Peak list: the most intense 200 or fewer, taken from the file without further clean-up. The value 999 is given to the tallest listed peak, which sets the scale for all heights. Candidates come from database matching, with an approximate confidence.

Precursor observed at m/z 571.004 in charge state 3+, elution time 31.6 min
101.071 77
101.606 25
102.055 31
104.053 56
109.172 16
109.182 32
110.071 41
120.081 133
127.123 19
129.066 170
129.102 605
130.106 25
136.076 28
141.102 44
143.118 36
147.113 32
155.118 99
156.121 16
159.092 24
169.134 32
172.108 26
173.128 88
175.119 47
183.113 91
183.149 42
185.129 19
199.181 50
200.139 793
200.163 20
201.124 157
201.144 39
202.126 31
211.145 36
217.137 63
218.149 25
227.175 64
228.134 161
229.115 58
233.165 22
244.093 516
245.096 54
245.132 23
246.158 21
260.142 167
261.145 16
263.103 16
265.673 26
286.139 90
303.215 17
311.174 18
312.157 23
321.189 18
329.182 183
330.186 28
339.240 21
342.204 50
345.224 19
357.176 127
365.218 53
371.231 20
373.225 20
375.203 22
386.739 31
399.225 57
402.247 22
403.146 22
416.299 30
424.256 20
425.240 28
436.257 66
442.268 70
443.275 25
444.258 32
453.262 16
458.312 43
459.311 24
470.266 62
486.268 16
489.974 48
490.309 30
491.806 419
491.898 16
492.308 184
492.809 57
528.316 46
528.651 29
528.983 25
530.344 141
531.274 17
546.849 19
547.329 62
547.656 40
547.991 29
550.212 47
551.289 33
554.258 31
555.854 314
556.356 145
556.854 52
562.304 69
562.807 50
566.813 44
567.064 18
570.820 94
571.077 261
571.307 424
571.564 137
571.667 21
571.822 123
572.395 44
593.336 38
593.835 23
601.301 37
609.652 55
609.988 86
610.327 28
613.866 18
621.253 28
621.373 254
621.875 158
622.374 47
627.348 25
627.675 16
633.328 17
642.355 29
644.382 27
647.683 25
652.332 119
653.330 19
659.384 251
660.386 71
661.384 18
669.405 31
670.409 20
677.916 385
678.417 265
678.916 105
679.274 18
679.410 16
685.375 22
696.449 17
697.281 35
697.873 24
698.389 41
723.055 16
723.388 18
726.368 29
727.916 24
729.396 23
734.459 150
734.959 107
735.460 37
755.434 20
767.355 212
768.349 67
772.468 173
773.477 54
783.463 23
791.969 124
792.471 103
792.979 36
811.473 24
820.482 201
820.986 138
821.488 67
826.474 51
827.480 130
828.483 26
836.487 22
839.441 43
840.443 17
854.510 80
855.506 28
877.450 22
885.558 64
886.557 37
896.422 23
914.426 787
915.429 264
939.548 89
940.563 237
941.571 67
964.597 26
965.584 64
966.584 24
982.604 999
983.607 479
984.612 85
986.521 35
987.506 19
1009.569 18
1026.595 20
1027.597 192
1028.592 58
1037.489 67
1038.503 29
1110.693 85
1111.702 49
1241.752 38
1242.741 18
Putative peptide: AGDLLMKPLLENLRK
Assignment confidence: confident
Mods: none; Chemical formula: C76H135N21O21S; Calculated mass: 1709.9862 Da; Intensity explained: 60%; Bond coverage: 14 of 14; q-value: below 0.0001; Source protein: ROK family protein (Amuc_1094, B2UR35); Residues: 265-279; Species: Akkermansia muciniphila; Precursor neutral mass: 1709.990 Da; Stretches of unproven order: none
Fragment annotation: 147.113 is y1 | 303.215 is y2 | 416.299 is y3 | 530.344 is y4 | 265.673 is y4 2+ | 659.384 is y5 | 772.468 is y6 | 386.739 is y6 2+ | 885.558 is y7 | 982.604 is y8 | 491.806 is y8 2+ | 1110.693 is y9 | 555.854 is y9 2+ | 621.373 is y10 2+ | 677.916 is y11 2+ | 734.459 is y12 2+ | 489.974 is y12 3+ | 791.969 is y13 2+ | 528.316 is y13 3+ | 820.482 is y14 2+ | 129.066 is b2 | 244.093 is b3 | 357.176 is b4 | 470.266 is b5 | 601.301 is b6 | 729.396 is b7 | 129.102 is y1-H2O | 200.139 is y3-NH3 2+ | 642.355 is y5-NH3 | 321.189 is y5-H2O 2+ | 755.434 is y6-NH3 | 964.597 is y8-H2O | 965.584 is y8-NH3 | 546.849 is y9-H2O 2+ | 669.405 is y11-NH3 2+ | 783.463 is y13-NH3 2+ | 811.473 is y14-H2O 2+ | 101.071 is a2 | 329.182 is a4 | 442.268 is a5 | 183.149 is PL-CO internal | 199.181 is LL-CO internal | 211.145 is PL internal | 217.137 is LM-CO internal | 227.175 is LL internal | 228.134 is NL internal | 245.132 is LM internal | 260.142 is MK internal | 286.139 is GDL internal | 339.240 is KPL internal | 342.204 is DLL internal | 373.225 is LMK internal | 399.225 is GDLL internal | 102.055 is immonium E | 104.053 is immonium M | 130.106 is y1-H2O M+1 | 245.096 is b3 M+1 | 261.145 is MK internal M+1 | 330.186 is a4 M+1 | 443.275 is a5 M+1 | 490.309 is y12 3+ M+1 | 492.308 is y8 2+ M+1 | 492.809 is y8 2+ M+2 | 528.651 is y13 3+ M+1 | 528.983 is y13 3+ M+2 | 556.356 is y9 2+ M+1 | 556.854 is y9 2+ M+2 | 621.875 is y10 2+ M+1 | 622.374 is y10 2+ M+2 | 660.386 is y5 M+1 | 661.384 is y5 M+2 | 678.417 is y11 2+ M+1 | 678.916 is y11 2+ M+2 | 734.959 is y12 2+ M+1 | 735.460 is y12 2+ M+2 | 773.477 is y6 M+1 | 792.471 is y13 2+ M+1 | 792.979 is y13 2+ M+2 | 820.986 is y14 2+ M+1 | 821.488 is y14 2+ M+2 | 886.557 is y7 M+1 | 966.584 is y8-NH3 M+1 | 983.607 is y8 M+1 | 984.612 is y8 M+2 | 1111.702 is y9 M+1

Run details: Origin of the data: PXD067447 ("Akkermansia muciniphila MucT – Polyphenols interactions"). The origin of the sample is Akkermansia muciniphila ATCC BAA-835. The sample: strain: MucT (ATCC BAA-835); material: cells; medium: basal medium; treatment: vehicle control; time: 21 h. Peptides were generated by digestion with trypsin. Spectra from Orbitrap Exploris 480, fragmentation method HCD.